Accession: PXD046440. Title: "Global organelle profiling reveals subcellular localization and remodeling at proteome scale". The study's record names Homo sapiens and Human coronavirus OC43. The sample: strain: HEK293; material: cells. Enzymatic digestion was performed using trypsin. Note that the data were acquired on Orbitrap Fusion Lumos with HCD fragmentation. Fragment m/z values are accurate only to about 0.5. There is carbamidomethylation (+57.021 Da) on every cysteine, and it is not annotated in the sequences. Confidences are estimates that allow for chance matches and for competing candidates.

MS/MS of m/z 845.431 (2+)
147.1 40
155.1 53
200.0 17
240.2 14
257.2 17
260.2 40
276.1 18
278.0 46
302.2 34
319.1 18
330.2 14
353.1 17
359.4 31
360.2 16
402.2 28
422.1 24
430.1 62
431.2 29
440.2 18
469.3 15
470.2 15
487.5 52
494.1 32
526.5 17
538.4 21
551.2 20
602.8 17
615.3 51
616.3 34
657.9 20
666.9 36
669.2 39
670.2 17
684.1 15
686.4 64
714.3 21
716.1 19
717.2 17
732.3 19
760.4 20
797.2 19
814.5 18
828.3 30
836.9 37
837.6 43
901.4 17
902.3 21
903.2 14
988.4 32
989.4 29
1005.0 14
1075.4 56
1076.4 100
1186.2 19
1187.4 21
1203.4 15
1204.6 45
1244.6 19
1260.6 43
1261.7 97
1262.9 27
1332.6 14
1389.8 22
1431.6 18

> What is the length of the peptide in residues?
Its length is 16 residues.

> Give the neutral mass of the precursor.
1688.847 Da, which is the difference m/z − 1.00728 multiplied by 2.

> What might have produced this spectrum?
PGFQGQSSSQAQQVIK 0.99

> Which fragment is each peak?
147.1 y1, 155.1 b2, 260.2 y2, 302.2 b3, 359.4 y3, 402.2 a4, 430.1 b4, 469.3 b5-H2O or y4-H2O, 470.2 b5-NH3, 487.5 y4, 538.4 y10++, 615.3 b6 or y5, 684.1 b7-H2O, 686.4 y6, 814.5 y7, 901.4 y8, 988.4 y9, 1075.4 y10 or b11, 1203.4 b12 or y11, 1260.6 y12

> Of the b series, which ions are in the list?
b2, b3 and b4.